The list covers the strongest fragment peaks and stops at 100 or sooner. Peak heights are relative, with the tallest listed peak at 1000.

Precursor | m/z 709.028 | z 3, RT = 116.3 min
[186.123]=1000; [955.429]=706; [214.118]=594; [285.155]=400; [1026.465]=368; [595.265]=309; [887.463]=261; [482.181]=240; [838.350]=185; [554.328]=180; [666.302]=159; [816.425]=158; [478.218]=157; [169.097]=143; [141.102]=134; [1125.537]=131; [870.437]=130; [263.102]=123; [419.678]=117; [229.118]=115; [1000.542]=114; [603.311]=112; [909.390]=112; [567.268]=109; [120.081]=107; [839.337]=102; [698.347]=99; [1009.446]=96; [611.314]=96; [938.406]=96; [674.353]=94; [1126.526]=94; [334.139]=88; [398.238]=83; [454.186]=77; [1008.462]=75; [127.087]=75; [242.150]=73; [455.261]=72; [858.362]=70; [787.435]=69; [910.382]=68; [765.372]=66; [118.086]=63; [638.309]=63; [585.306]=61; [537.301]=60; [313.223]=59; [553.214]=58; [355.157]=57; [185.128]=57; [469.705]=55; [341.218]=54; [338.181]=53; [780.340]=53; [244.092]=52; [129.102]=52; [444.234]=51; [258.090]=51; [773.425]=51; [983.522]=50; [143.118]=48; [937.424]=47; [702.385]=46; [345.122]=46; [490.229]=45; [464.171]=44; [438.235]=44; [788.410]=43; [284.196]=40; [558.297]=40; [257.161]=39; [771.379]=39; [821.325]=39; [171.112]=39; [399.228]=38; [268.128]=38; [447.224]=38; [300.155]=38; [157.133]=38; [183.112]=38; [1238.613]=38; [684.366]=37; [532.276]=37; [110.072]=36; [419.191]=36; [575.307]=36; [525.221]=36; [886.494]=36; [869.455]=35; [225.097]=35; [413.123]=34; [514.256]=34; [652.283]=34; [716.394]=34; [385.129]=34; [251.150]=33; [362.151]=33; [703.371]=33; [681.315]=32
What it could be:
#1 NVALGVFDALVAPC(cam)SHINEV: very strong, 99%
PTMs: carbamidomethylation on C14
Formula: C94H149N25O29S
Monoisotopic mass: 2124.0674 Da
Precursor neutral mass: 2124.062 Da
Order not shown by the fragments: N1-V2, F7-D8, P13-C14, H16-E19
Assigned peaks: 110.072 is immonium H | 118.086 is y1 | 120.081 is immonium F | 141.102 is int. AP-CO | 143.118 is int. VA-CO | 157.133 is int. AL-CO | 169.097 is int. AP | 171.112 is int. VA | 185.128 is int. AL | 186.123 is a2 | 214.118 is b2 | 225.097 is int. SH | 229.118 is y2-H2O | 242.150 is int. ALG | 244.092 is int. NE | 251.150 is int. HI | 257.161 is a3 | 258.090 is int. PC(cam) | 263.102 is int. FD | 268.128 is b3-NH3 | 284.196 is int. VAL | 285.155 is b3 | 300.155 is int. DAL | 334.139 is int. FDA | 338.181 is int. SHI | 341.218 is int. VALG | 345.122 is int. PC(cam)S | 385.129 is int. C(cam)SH | 398.238 is b4 | 419.191 is int. GVFD | 438.235 is b5-NH3 | 447.224 is int. FDAL | 455.261 is b5 | 469.705 is y8-NH3++ | 478.218 is y8++ | 482.181 is int. PC(cam)SH | 537.301 is b6-NH3 | 554.328 is b6 | 595.265 is int. PC(cam)SHI | 611.314 is y5 | 681.315 is y6-NH3 | 684.366 is b7-NH3 | 698.347 is y6 | 816.425 is b8 | 869.455 is b9-H2O | 870.437 is b9-NH3 | 887.463 is b9 | 937.424 is y8-H2O | 938.406 is y8-NH3 | 955.429 is y8 | 983.522 is b10-NH3 | 1000.542 is b10 | 1008.462 is y9-H2O | 1009.446 is y9-NH3 | 1026.465 is y9 | 1125.537 is y10 | 1238.613 is y11

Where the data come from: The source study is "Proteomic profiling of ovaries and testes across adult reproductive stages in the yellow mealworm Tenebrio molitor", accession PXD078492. The sample was prepared from Tenebrio molitor. Digestion was done with trypsin. Instrument and fragmentation method: Q Exactive HF, HCD.